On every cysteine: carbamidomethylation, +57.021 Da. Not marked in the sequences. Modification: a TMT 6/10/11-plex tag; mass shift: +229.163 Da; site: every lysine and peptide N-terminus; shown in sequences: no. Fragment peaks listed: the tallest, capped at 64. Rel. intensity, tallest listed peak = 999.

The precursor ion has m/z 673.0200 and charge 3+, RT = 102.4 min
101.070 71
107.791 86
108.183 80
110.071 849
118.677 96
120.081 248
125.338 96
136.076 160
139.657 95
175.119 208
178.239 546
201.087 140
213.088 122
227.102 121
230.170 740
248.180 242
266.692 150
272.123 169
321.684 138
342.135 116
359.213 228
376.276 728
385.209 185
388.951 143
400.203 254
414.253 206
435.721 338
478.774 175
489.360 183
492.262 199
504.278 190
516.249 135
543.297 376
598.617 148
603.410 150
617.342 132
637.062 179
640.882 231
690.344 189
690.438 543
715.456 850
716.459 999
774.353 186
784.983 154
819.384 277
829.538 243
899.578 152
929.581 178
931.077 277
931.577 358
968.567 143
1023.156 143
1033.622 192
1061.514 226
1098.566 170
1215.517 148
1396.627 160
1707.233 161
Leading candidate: IFLSHEELEADSIER
Estimated probability: 0.99
PTMs: only the fixed ones; Bond coverage: 9 of 14; From protein: Multidrug resistance-associated protein 1 (ABCC1, A0ABI7XKL4); Protein positions: 610-624; Taxon: Felis catus; Neutral mass: 2016.038 Da
Assigned peaks: y1 (175.119), y4 (504.278), y6 (690.344), y7 (819.384), y9 (1061.514), b3 (603.410), b4 (690.438), b5^2 (414.253), b6^2 (478.774), b7^2 (543.297), y12-H2O (1396.627), immonium H (110.071), immonium F (120.081), whole tag (230.170)

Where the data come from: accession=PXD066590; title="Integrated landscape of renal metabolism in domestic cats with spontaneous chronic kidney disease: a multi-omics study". Sample origin: Felis catus. Sample details: material: kidney medulla. Digestion was done with trypsin. The instrument used was Orbitrap Fusion Lumos.